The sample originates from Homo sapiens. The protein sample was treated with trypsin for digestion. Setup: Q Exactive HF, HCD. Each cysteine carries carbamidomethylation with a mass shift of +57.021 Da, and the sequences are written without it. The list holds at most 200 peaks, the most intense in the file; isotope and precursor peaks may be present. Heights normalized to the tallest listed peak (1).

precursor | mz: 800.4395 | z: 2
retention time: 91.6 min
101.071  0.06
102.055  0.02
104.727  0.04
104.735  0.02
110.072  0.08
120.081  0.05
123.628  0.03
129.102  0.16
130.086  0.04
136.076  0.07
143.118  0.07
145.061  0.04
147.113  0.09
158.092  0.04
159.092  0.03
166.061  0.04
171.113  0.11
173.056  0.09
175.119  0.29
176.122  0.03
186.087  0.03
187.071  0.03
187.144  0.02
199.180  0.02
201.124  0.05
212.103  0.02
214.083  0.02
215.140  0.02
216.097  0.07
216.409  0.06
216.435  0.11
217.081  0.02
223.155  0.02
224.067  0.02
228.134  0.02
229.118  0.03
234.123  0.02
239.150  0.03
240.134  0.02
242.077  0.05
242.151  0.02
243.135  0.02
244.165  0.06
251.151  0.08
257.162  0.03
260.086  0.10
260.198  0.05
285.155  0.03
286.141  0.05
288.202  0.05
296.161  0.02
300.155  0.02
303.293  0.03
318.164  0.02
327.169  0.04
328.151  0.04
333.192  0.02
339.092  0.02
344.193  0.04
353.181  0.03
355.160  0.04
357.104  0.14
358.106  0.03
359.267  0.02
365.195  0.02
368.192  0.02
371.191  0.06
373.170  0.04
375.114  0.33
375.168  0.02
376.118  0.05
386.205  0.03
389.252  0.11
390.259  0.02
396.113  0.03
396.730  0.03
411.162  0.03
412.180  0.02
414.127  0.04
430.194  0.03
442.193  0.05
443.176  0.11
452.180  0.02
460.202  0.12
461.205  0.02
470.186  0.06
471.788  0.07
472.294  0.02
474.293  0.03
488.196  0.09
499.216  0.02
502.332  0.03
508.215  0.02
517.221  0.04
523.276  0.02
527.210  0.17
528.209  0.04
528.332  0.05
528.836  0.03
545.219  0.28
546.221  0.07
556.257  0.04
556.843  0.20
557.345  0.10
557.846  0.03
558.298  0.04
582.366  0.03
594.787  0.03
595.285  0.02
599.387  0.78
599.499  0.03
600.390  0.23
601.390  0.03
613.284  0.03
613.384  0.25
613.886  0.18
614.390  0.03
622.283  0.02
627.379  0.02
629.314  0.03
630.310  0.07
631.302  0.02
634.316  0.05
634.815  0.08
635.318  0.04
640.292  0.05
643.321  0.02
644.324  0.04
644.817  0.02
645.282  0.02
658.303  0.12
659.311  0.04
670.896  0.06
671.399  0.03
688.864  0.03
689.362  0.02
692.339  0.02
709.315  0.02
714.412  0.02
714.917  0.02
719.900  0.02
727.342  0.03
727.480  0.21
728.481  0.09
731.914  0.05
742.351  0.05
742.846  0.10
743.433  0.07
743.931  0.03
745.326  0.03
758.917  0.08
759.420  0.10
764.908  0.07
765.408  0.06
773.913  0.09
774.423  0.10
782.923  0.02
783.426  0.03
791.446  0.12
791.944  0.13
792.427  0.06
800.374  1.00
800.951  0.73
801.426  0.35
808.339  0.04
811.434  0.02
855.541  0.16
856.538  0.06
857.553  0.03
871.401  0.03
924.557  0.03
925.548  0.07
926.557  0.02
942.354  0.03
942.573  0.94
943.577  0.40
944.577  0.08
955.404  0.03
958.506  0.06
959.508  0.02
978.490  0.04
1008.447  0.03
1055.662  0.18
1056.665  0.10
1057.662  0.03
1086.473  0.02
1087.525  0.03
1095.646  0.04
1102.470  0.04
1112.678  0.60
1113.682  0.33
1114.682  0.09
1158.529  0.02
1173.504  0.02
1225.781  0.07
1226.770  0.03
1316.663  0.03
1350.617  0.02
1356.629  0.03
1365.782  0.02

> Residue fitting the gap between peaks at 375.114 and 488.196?
Gap: 113.082 | Match: leucine or isoleucine (L/I) | Residue mass: 113.084

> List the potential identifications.
N[+0.9840]GSDLGISQKPITIR
P(correct): 0.99

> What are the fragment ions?
y1 = 175.12, y2 = 288.20, y3 = 389.25, y4 = 502.33, y5 = 599.39, y6 = 727.48, y7 = 855.54, y8 = 942.57, y8^2 = 471.79, y9 = 1055.66, y9^2 = 528.33, y10 = 1112.68, y10^2 = 556.84, y11^2 = 613.38, y12^2 = 670.90, y13^2 = 714.41, b2 = 173.06, b3 = 260.09, b4 = 375.11, b5 = 488.20, b6 = 545.22, b7 = 658.30, y1-17 = 158.09, y5-17 = 582.37, y8-18 = 924.56, y8-17 = 925.55, y10-17 = 1095.65, b3-18 = 242.08, b4-18 = 357.10, b5-18 = 470.19, b6-18 = 527.21, b7-18 = 640.29, a2 = 145.06, a5 = 460.20, a6 = 517.22, a7 = 630.31, int(LG-28) = 143.12, int(LG) = 171.11, int(IT-28) = 187.14, int(IS) = 201.12, int(IT) = 215.14, int(SQ) = 216.10, int(DL) = 229.12, int(QK) = 257.16, int(DLG) = 286.14, int(SQK) = 344.19, int(GSDL) = 373.17, int(GISQ) = 386.21, immonium Q = 101.07, y1+i = 176.12, b4-18+i = 358.11, b4+i = 376.12, a5+i = 461.21, y8^2+i = 472.29, b6-18+i = 528.21, y9^2+i = 528.84, b6+i = 546.22, y10^2+i = 557.35, y10^2+2i = 557.85, y5+i = 600.39, y5+2i = 601.39, y11^2+i = 613.89, y11^2+2i = 614.39, b7+i = 659.31, y12^2+i = 671.40, y13^2+i = 714.92, y6+i = 728.48, y7+i = 856.54, y8-17+i = 926.56, y8+i = 943.58, y8+2i = 944.58, y9+i = 1056.67, y9+2i = 1057.66, y10+i = 1113.68, y10+2i = 1114.68